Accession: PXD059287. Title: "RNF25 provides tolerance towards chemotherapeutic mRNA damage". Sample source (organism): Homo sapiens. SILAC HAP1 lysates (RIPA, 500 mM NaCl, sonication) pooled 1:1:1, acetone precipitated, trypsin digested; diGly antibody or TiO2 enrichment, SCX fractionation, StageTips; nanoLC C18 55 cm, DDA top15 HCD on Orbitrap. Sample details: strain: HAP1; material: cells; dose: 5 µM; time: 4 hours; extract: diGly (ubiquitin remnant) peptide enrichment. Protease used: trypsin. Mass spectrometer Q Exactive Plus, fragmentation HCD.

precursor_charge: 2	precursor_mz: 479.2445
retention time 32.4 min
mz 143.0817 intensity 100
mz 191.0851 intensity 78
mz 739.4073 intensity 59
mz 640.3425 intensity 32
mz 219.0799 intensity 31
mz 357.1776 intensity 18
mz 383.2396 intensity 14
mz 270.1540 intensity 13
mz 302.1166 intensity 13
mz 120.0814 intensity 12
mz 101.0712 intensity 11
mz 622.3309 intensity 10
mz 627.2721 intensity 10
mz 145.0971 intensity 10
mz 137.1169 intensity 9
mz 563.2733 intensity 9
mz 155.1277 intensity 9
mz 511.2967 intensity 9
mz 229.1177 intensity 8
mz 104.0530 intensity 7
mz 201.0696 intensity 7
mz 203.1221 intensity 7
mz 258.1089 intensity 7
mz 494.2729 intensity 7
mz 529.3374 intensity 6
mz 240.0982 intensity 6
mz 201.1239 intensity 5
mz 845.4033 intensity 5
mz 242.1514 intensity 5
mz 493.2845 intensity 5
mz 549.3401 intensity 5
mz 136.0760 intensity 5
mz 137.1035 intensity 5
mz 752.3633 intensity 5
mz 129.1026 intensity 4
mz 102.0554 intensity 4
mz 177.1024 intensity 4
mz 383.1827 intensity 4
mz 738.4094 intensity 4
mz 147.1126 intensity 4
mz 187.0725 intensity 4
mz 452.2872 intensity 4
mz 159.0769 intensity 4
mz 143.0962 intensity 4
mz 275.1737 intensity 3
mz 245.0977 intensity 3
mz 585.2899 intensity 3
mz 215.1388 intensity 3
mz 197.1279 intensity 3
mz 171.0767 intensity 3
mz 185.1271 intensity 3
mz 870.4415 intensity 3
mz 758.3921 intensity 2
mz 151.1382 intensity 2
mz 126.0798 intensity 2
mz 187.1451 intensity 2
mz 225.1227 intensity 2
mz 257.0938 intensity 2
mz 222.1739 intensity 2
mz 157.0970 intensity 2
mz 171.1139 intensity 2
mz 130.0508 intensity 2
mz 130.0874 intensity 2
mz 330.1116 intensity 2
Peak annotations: 155.1277 (y1), 270.1540 (y2), 383.2396 (y3), 511.2967 (y4), 640.3425 (y5), 739.4073 (y6), 870.4415 (y7), 219.0799 (b2), 137.1169 (y1-H2O), 493.2845 (y4-H2O), 494.2729 (y4-NH3), 622.3309 (y5-H2O), 201.0696 (b2-H2O), 191.0851 (a2), 201.1239 (int VE-CO), 229.1177 (int VE), 240.0982 (int EQ-H2O), 242.1514 (int QL), 258.1089 (int EQ), 357.1776 (int VEQ), 101.0712 (imm Q), 102.0554 (imm E), 104.0530 (imm M)
First choice: SMVEQLDK[+8.0142]
Probability correct: 0.99
Competing matches: none
Modified residues: a heavy SILAC label on K8
Formula: C33[13C]6H68N8[15N]2O15S
Calculated monoisotopic mass: 956.4728 Da
Precursor mass error: +1.7 ppm
Backbone bonds with an ion: 7 of 7
Source protein: BRCA2 and CDKN1A-interacting protein (BCCIP, Q9P287)
Species: Homo sapiens
Neutral mass: 956.474 Da
Stretches of unproven order: none